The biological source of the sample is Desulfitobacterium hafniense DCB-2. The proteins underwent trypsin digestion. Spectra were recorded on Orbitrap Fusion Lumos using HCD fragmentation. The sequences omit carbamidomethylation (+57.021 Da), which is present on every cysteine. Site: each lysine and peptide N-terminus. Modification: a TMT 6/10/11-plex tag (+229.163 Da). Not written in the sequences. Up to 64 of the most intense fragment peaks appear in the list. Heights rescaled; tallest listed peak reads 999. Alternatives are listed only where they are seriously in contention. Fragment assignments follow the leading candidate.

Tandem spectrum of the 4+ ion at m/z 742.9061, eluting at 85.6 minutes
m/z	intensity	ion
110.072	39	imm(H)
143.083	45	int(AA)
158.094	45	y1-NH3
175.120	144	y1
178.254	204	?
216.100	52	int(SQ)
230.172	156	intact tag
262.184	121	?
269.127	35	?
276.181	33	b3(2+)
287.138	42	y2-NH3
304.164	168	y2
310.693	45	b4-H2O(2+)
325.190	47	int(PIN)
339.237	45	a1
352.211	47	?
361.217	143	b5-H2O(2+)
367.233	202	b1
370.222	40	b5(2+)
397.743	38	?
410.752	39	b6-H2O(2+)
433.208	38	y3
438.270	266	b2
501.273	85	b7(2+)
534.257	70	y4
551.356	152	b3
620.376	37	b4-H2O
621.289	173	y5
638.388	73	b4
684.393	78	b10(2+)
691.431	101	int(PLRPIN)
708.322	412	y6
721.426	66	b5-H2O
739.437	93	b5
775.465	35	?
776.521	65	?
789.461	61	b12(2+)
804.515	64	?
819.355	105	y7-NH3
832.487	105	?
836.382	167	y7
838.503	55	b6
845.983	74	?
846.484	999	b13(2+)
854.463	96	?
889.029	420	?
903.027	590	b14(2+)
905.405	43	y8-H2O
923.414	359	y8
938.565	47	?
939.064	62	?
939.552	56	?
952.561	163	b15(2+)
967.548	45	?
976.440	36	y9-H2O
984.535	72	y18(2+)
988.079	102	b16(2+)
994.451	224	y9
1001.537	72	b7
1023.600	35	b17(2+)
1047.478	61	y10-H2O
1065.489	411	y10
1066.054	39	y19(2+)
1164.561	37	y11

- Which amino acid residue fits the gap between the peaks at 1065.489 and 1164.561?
  Observed 99.072, residue mass 99.068, matched to valine (V).

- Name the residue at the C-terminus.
  R, arginine.

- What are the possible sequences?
  HAISTVM[Dioxidation]PLRPINLVAASQSSTEER (confidence 0.90)

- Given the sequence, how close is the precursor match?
  Theoretical m/z = 742.8985, thus error = +10.2 ppm.

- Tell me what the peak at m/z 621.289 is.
  That's y5 at m/z 621.289, in other words the last 5 residues (STEER), charge 1+.

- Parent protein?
  RNA-binding protein Hfq (hfq, B8FWE3), residues 59 to 83.